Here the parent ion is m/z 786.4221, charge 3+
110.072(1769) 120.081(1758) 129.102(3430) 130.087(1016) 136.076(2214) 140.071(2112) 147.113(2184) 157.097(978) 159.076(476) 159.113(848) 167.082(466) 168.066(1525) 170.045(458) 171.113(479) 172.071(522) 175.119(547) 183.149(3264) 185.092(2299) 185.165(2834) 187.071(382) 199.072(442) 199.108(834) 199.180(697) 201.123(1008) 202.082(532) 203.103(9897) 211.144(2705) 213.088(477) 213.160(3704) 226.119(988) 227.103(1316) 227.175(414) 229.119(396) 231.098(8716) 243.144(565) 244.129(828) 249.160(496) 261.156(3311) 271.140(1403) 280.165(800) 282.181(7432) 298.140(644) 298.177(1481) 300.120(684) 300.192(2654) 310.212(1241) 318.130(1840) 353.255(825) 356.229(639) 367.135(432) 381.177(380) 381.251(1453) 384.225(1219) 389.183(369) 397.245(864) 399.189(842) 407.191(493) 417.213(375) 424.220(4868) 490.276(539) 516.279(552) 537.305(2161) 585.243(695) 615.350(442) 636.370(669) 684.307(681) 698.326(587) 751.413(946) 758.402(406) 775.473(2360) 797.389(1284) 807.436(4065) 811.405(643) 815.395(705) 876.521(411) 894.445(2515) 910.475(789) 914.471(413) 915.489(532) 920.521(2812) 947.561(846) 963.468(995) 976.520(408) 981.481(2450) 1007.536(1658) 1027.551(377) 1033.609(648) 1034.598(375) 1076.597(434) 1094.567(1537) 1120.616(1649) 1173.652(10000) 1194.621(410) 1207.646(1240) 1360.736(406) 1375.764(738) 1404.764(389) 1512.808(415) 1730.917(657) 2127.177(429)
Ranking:
1. TESPIVFAHNDLLLGNVIYNK (near certain)
Theoretical neutral mass: 2356.2427 Da; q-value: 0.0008; Measured neutral mass: 2356.244 Da
Matched peaks: a2 = 203.103, b2 = 231.098, y3 = 424.220, y7 = 807.436, y1-H2O = 129.102, y2 = 261.156, y8 = 920.521, imm Y = 136.076, y1 = 147.113, y4 = 537.305, b3 = 318.130, imm H = 110.072, imm F = 120.081, internal-SPI = 298.177, internal-GNV = 271.140, internal-PIV = 310.212, internal-LGNV = 384.225, y1-NH3 = 130.087, internal-SPIV = 397.245, y2-NH3 = 244.129, internal-SPI-H2O = 280.165, y12 = 1375.764, b3-H2O = 300.120, y5 = 636.370, y15 = 1730.917, y9 = 1033.609, y2-H2O = 243.144, y16++ = 915.489, y3-NH3 = 407.191, b2-H2O = 213.088, internal-HND = 367.135, y19 = 2127.177, y13 = 1512.808

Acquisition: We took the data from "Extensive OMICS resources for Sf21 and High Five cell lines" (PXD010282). The study's record names Spodoptera frugiperda and Trichoplusia ni. Sample conditions: strain: Sf21; material: cells; extract: tryptic peptides, high pH reversed-phase prefractionated; method: MaxQuant Andromeda peak list, HCD FTMS. Protease for the digest: trypsin. These are deconvoluted peaks, so an ion of higher charge, the precursor included, can appear at its 1+ m/z.